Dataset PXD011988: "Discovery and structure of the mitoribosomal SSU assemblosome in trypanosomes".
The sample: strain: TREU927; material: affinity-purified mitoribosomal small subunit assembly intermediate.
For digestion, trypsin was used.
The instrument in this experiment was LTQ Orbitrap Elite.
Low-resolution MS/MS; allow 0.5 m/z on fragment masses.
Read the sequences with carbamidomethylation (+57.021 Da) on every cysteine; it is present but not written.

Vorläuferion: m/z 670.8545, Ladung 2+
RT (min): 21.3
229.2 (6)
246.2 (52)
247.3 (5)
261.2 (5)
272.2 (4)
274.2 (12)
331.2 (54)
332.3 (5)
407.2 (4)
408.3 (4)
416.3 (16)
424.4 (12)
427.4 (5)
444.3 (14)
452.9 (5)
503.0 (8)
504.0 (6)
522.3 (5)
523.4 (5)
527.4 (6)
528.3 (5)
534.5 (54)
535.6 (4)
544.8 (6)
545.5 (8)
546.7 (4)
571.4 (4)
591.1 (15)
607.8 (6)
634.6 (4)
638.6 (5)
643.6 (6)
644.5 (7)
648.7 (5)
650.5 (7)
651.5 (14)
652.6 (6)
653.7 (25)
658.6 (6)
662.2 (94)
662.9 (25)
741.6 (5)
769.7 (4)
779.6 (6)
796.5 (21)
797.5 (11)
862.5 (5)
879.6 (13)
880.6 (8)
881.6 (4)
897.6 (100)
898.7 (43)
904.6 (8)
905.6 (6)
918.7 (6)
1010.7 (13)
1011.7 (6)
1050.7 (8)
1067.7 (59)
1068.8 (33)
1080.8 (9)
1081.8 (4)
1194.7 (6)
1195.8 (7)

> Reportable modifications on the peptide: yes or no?
Modifications to report: none.

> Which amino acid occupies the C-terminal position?
Lysine, K.

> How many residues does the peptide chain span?
11 residues.

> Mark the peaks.
y2 at 261.2; y3 at 424.4; y4 at 571.4; y6 at 796.5; y7 at 897.6; y8 at 1010.7; y9 at 1067.7; y9++ at 534.5; y10++ at 591.1; b2 at 274.2; b3 at 331.2; b4 at 444.3; b5 at 545.5; b9 at 1080.8; b10 at 1194.7; y3-NH3 at 407.2; y5-H2O at 650.5; y5-NH3 at 651.5; y6-NH3 at 779.6; y7-H2O at 879.6; y9-NH3 at 1050.7; b5-H2O at 527.4; a2 at 246.2; a4 at 416.3; p-H2O++ at 662.2; y5-NH3 M+1 at 652.6; y6 M+1 at 797.5; y7 M+1 at 898.7; y8 M+1 at 1011.7; y9 M+1 at 1068.8; b9 M+1 at 1081.8

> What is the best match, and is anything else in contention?
CIGITKPFYNK
Confidence: very high, 99%

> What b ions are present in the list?
b2, b3, b4, b5, b9 and b10.

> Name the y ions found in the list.
y2, y3, y4, y6, y7, y8, y9 and y10.

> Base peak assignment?
m/z 897.6: y7, the last 7 residues (TKPFYNK), charge 1+.